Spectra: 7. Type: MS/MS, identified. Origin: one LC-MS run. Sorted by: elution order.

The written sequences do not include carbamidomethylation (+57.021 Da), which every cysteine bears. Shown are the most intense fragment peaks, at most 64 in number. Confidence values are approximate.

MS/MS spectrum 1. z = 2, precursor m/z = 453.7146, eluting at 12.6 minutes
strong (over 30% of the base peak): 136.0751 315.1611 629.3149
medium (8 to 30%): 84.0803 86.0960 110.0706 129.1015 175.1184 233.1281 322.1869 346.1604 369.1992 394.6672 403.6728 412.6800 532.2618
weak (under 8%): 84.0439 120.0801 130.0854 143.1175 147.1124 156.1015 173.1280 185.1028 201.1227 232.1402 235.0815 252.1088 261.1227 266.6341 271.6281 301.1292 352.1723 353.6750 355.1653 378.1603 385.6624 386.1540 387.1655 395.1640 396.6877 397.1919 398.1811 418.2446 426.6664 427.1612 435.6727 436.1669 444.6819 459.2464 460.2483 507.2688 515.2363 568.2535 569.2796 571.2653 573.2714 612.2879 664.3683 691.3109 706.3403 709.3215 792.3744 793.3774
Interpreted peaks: 175.1184 -> y(1) +R, 232.1402 -> y(2) +G, 369.1992 -> y(3) +H, 532.2618 -> y(4) +Y, 266.6341 -> y(4)++, 629.3149 -> y(5) +P, 315.1611 -> y(5)++, 792.3744 -> y(6) +Y, 352.1723 -> y(3)-NH3, 515.2363 -> y(4)-NH3, 612.2879 -> y(5)-NH3, 233.1281 -> internal-YP-CO, 261.1227 -> internal-YP, 301.1292 -> internal-YH, 398.1811 -> internal-PYH, 110.0706 -> imm H, 136.0751 -> imm Y
Best match: GGYPYHGR
Certainty: firm
Close rivals: nothing close

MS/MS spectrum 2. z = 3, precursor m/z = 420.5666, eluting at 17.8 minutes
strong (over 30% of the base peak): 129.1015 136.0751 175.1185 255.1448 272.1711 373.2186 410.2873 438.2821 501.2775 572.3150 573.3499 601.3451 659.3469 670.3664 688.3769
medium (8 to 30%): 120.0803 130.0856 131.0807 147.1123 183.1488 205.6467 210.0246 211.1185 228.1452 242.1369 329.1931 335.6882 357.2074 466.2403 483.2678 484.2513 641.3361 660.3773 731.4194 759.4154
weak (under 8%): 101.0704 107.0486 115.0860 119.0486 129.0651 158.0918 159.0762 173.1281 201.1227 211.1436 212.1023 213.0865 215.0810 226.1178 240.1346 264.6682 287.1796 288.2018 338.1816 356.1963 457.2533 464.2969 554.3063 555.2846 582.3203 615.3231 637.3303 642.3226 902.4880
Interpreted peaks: 175.1185 -> y(1) +R, 272.1711 -> y(2) +P, 373.2186 -> y(3) +T, 501.2775 -> y(4) +Q, 572.3150 -> y(5) +A, 659.3469 -> y(6) +S, 228.1452 -> b(2) +AR, 438.2821 -> b(4) +PI, 601.3451 -> b(5) +Y, 688.3769 -> b(6) +S, 759.4154 -> b(7) +A, 158.0918 -> y(1)-NH3, 255.1448 -> y(2)-NH3, 356.1963 -> y(3)-NH3, 483.2678 -> y(4)-H2O, 484.2513 -> y(4)-NH3, 242.1369 -> y(4)-H2O++, 554.3063 -> y(5)-H2O, 555.2846 -> y(5)-NH3, 641.3361 -> y(6)-H2O, 642.3226 -> y(6)-NH3, 211.1185 -> b(2)-NH3, 670.3664 -> b(6)-H2O, 335.6882 -> b(6)-H2O++, 410.2873 -> a(4), 573.3499 -> a(5), 660.3773 -> a(6), 731.4194 -> a(7), 131.0807 -> internal-SA-CO, 159.0762 -> internal-SA, 183.1488 -> internal-PI-CO, 211.1436 -> internal-PI, 101.0704 -> imm Q, 136.0751 -> imm Y
Best match: ARPIYSAQTPR
Certainty: firm
Close rivals: nothing close

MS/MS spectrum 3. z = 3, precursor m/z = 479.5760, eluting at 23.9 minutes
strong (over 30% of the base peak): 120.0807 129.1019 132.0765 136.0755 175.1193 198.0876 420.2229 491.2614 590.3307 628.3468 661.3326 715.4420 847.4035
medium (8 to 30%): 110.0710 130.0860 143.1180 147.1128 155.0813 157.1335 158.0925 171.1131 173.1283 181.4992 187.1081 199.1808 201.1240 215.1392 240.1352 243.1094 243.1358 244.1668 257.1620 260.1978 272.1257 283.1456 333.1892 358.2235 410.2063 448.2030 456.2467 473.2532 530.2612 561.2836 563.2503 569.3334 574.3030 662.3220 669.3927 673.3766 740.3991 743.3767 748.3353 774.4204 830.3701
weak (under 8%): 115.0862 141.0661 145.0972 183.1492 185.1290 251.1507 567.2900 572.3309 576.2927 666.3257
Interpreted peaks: 175.1193 -> y(1) +R, 333.1892 -> y(3) +GT, 420.2229 -> y(4) +S, 491.2614 -> y(5) +A, 590.3307 -> y(6) +V, 748.3353 -> b(7), 847.4035 -> b(8) +V, 473.2532 -> y(5)-H2O, 830.3701 -> b(8)-NH3, 158.0925 -> a(2), 272.1257 -> internal-DGV, 120.0807 -> imm F
Best match: GQKFDDGVVASGTR
Certainty: good
Close rivals: nothing close

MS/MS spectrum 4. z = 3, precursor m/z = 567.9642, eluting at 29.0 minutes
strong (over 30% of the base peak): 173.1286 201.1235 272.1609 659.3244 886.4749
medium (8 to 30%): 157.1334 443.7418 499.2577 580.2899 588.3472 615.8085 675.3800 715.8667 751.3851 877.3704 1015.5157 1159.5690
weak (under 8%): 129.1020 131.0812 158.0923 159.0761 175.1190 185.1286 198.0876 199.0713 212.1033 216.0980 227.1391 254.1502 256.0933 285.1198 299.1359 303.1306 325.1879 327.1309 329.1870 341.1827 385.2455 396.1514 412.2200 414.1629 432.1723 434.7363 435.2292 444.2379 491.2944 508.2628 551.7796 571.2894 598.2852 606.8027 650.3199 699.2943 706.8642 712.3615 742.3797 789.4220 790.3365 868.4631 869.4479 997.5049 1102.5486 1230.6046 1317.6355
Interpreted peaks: 175.1190 -> y(1) +R, 491.2944 -> y(4) +TSK, 588.3472 -> y(5) +P, 675.3800 -> y(6) +S, 789.4220 -> y(7) +N, 886.4749 -> y(8) +P, 443.7418 -> y(8)++, 1015.5157 -> y(9) +E, 508.2628 -> y(9)++, 1102.5486 -> y(10) +S, 551.7796 -> y(10)++, 1159.5690 -> y(11) +G, 580.2899 -> y(11)++, 1230.6046 -> y(12) +A, 615.8085 -> y(12)++, 1317.6355 -> y(13) +S, 659.3244 -> y(13)++, 715.8667 -> y(14)++ +L, 751.3851 -> y(15)++ +A, 201.1235 -> b(2) +SL, 272.1609 -> b(3) +A, 385.2455 -> b(4) +L, 158.0923 -> y(1)-NH3, 329.1870 -> y(6)-H2O++, 868.4631 -> y(8)-H2O, 869.4479 -> y(8)-NH3, 434.7363 -> y(8)-H2O++, 435.2292 -> y(8)-NH3++, 997.5049 -> y(9)-H2O, 499.2577 -> y(9)-H2O++, 571.2894 -> y(11)-H2O++, 606.8027 -> y(12)-H2O++, 650.3199 -> y(13)-H2O++, 706.8642 -> y(14)-H2O++, 742.3797 -> y(15)-H2O++, 254.1502 -> b(3)-H2O, 173.1286 -> a(2), 131.0812 -> internal-SA-CO, 157.1334 -> internal-LA-CO, 159.0761 -> internal-SA, 185.1286 -> internal-LA, 198.0876 -> internal-SAG-H2O, 212.1033 -> internal-PN, 216.0980 -> internal-SAG, 299.1359 -> internal-PNS, 303.1306 -> internal-SAGS
Best match: SLALSAGSEPNSPTSKR
Certainty: firm
Close rivals: nothing close

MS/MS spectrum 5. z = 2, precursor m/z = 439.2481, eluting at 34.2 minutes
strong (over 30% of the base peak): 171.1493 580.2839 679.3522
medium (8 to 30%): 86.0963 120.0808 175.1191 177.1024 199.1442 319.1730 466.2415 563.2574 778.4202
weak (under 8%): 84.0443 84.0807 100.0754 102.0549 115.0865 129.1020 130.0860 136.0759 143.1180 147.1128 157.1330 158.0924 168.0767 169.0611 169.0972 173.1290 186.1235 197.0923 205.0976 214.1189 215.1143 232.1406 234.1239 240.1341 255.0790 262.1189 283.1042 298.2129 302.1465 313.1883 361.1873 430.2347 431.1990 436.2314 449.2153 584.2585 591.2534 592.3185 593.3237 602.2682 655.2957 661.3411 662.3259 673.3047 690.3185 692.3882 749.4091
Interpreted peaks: 175.1191 -> y(1) +R, 232.1406 -> y(2) +G, 319.1730 -> y(3) +S, 466.2415 -> y(4) +F, 580.2839 -> y(5) +N, 679.3522 -> y(6) +V, 778.4202 -> y(7) +V, 199.1442 -> b(2) +VV, 298.2129 -> b(3) +V, 158.0924 -> y(1)-NH3, 215.1143 -> y(2)-NH3, 302.1465 -> y(3)-NH3, 449.2153 -> y(4)-NH3, 563.2574 -> y(5)-NH3, 661.3411 -> y(6)-H2O, 662.3259 -> y(6)-NH3, 171.1493 -> a(2), 186.1235 -> internal-VN-CO, 214.1189 -> internal-VN, 234.1239 -> internal-NF-CO, 262.1189 -> internal-NF, 313.1883 -> internal-VVN, 361.1873 -> internal-VNF, 120.0808 -> imm F
Best match: VVVNFSGR
Certainty: firm
Close rivals: nothing close

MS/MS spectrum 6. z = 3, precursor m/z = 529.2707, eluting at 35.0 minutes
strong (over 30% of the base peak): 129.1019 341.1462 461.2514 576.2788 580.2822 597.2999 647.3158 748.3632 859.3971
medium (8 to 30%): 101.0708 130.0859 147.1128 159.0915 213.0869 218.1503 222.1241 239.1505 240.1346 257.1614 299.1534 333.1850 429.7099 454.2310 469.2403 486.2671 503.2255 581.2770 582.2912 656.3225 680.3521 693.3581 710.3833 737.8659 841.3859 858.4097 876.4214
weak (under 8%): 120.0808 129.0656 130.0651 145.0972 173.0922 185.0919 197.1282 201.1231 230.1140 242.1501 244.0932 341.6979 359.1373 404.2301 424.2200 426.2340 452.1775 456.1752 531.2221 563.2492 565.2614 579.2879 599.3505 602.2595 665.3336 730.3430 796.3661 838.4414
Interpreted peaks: 147.1128 -> y(1) +K, 218.1503 -> y(2) +A, 404.2301 -> y(3) +W, 461.2514 -> y(4) +G, 576.2788 -> y(5) +D, 647.3158 -> y(6) +A, 748.3632 -> y(7) +T, 876.4214 -> y(8) +Q, 257.1614 -> b(2) +KQ, 469.2403 -> b(4) +PD, 597.2999 -> b(5) +Q, 299.1534 -> b(5)++, 710.3833 -> b(6) +L, 838.4414 -> b(7) +Q, 129.1019 -> y(1)-H2O, 130.0859 -> y(1)-NH3, 201.1231 -> y(2)-NH3, 858.4097 -> y(8)-H2O, 859.3971 -> y(8)-NH3, 429.7099 -> y(8)-H2O++, 656.3225 -> y(12)-H2O++, 239.1505 -> b(2)-H2O, 240.1346 -> b(2)-NH3, 120.0808 -> b(2)-H2O++, 579.2879 -> b(5)-H2O, 693.3581 -> b(6)-NH3, 145.0972 -> internal-TA-CO, 173.0922 -> internal-TA, 185.0919 -> internal-PD-CO, 213.0869 -> internal-PD, 230.1140 -> internal-QT, 242.1501 -> internal-QL, 244.0932 -> internal-DQ, 341.1462 -> internal-QPD, 359.1373 -> internal-DGW, 454.2310 -> internal-PDQL, 582.2912 -> internal-PDQLQ, 101.0708 -> imm Q, 159.0915 -> imm W
Best match: KQPDQLQTADGWAK
Certainty: firm
Close rivals: nothing close

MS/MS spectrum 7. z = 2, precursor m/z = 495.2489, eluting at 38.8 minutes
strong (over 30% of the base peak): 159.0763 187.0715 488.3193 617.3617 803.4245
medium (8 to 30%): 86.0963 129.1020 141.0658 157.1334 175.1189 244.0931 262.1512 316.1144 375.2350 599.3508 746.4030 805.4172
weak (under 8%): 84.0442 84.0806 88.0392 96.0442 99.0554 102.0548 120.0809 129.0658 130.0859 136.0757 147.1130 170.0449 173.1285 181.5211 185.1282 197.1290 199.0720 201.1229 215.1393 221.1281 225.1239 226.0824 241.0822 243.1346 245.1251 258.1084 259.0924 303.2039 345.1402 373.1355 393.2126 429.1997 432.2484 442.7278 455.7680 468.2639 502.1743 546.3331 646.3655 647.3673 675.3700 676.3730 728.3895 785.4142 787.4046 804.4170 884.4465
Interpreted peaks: 175.1189 -> y(1) +R, 262.1512 -> y(2) +S, 375.2350 -> y(3) +L, 488.3193 -> y(4) +L, 617.3617 -> y(5) +E, 746.4030 -> y(6) +E, 803.4245 -> y(7) +G, 187.0715 -> b(2) +DA, 244.0931 -> b(3) +G, 373.1355 -> b(4) +E, 502.1743 -> b(5) +E, 245.1251 -> y(2)-NH3, 599.3508 -> y(5)-H2O, 728.3895 -> y(6)-H2O, 785.4142 -> y(7)-H2O, 393.2126 -> y(7)-H2O++, 226.0824 -> b(3)-H2O, 88.0392 -> a(1), 159.0763 -> a(2), 345.1402 -> a(4), 129.0658 -> internal-AG, 173.1285 -> internal-LS-CO, 201.1229 -> internal-LS, 215.1393 -> internal-EL-CO, 225.1239 -> internal-EL-H2O, 241.0822 -> internal-EE-H2O, 243.1346 -> internal-EL, 258.1084 -> internal-AGE, 259.0924 -> internal-EE, 316.1144 -> internal-GEE, 429.1997 -> internal-GEEL, 84.0442 -> imm E-H2O, 86.0963 -> imm L/I, 102.0548 -> imm E
Best match: DAGEELLSR
Certainty: firm
Close rivals: nothing close

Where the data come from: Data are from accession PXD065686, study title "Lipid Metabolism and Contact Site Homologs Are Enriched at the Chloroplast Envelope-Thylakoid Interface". Sample from Lathyrus oleraceus. Pea chloroplasts were lysed, and membranes were separated on discontinuous then continuous sucrose gradients. Fractions were TCA-precipitated, gel-loaded and digested in-gel with trypsin. Peptides were run by nano-LC-MS/MS on a CSH C18 column with an Orbitrap Eclipse and searched with Mascot. Enzyme: trypsin. Measured on Orbitrap Eclipse.